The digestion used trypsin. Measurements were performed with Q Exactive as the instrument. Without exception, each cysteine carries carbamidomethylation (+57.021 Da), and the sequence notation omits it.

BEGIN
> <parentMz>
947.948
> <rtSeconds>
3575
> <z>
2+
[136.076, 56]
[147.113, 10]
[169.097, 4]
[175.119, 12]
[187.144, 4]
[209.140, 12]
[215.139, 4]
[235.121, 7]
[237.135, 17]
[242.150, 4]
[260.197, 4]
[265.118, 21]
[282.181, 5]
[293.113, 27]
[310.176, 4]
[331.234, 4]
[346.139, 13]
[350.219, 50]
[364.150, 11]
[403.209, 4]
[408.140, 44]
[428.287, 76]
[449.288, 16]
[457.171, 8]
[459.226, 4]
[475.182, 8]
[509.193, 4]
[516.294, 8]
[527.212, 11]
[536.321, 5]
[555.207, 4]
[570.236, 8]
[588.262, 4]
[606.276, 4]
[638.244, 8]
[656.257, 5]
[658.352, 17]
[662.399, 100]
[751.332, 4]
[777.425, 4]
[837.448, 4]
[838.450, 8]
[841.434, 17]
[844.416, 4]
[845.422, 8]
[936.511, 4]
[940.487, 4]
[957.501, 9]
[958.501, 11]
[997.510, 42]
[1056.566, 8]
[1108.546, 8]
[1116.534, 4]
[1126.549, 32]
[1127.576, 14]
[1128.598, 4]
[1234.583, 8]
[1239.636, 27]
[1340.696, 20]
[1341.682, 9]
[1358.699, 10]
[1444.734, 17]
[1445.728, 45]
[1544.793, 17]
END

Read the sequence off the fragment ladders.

The neutral mass calculated from the precursor m/z 947.948 and charge 2+ is 1893.881 Da.

In the y series, reading runs from the C-terminus and begins at water plus a proton (19.018):
y1 147.113: +128.095 = K
y2 260.197: +113.084 = L/I
y3 331.234: +71.037 = A
y4 428.287: +97.053 = P
y6 662.399: +234.112 = a gap that may be A + Y, or F + S, or H + P (this step gives no order)
y7 777.425: +115.026 = D
y8 940.487: +163.062 = Y
y9 997.510: +57.023 = G
y10 1126.549: +129.039 = E
y11 1239.636: +113.087 = L/I
y12 1340.696: +101.060 = T
Difference between MH+ and the last y ion: 554.19 = a gap (residues unknown)

Starting from a proton (1.007), the b series reads from the N-terminus:
b2 293.113: +292.106 = a gap that may be E + Y (this step gives no order)
b3 408.140: +115.027 = D
b4 555.207: +147.067 = F
b5 656.257: +101.050 = T

So far the sequence reads <gap 292.106>DFTLEGYD<gap 234.112>PALK, with masses in place of the unread parts. L stands for leucine or isoleucine, which have the same mass.

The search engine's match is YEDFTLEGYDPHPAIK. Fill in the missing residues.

292.106 = YE (calculated 292.106)
234.112 = PH (calculated 234.112)
Whole peptide: calculated 1893.878 Da, measured 1893.881.

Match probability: 0.99
Identified fragments: 136.08: imm(Y); 147.11: y1+; 169.10: PA internal; 187.14: TL-CO internal; 215.14: TL internal; 235.12: PH internal; 260.20: y2+; 265.12: a2+; 282.18: PAI internal; 293.11: b2+; 331.23: y3+; 346.14: DFT-H2O internal; 364.15: DFT internal; 403.21: PHPA internal; 408.14: b3+; 428.29: y4+; 516.29: PHPAI internal; 527.21: a4+; 555.21: b4+; 638.24: b5-H2O+; 656.26: b5+; 662.40: y6+; 751.33: b6-H2O+; 777.43: y7+; 940.49: y8+; 997.51: y9+; 1108.55: y10-H2O+; 1126.55: y10+; 1239.64: y11+; 1340.70: y12+
Probable second peptide in the scan: LVHVSTEAVLADGSPLER (2+), giving 175.12: y1+; 350.22: b3+; 449.29: b4+; 536.32: b5+; 658.35: y6+; 837.45: b8+; 844.42: y8+; 936.51: b9+; 957.50: y9+; 1056.57: y10+; 1444.73: y14+